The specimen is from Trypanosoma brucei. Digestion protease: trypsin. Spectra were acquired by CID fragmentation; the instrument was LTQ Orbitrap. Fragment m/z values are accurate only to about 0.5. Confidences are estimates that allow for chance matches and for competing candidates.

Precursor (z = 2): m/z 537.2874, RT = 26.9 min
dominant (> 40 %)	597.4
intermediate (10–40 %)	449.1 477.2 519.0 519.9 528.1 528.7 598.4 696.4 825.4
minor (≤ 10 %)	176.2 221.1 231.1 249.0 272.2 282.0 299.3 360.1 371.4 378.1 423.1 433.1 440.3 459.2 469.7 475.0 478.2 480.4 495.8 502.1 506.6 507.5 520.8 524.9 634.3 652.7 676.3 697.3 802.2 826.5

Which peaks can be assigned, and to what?
272.2 y2
597.4 y5
299.3 y5++
696.4 y6
825.4 y7
249.0 b2
378.1 b3
477.2 b4
231.1 b2-H2O
360.1 b3-H2O
459.2 b4-H2O
221.1 a2
449.1 a4
528.1 p-H2O++
478.2 b4 M+1
598.4 y5 M+1
697.3 y6 M+1
826.5 y7 M+1

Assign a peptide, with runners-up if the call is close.
FTEVPEVPR (firm, 99%)

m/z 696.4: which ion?
m/z 696.4 is due to y6, that is, the last 6 residues (VPEVPR), charge 1+.

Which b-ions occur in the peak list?
b2, b3 and b4.

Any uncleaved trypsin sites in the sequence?
Missed cleavages: none.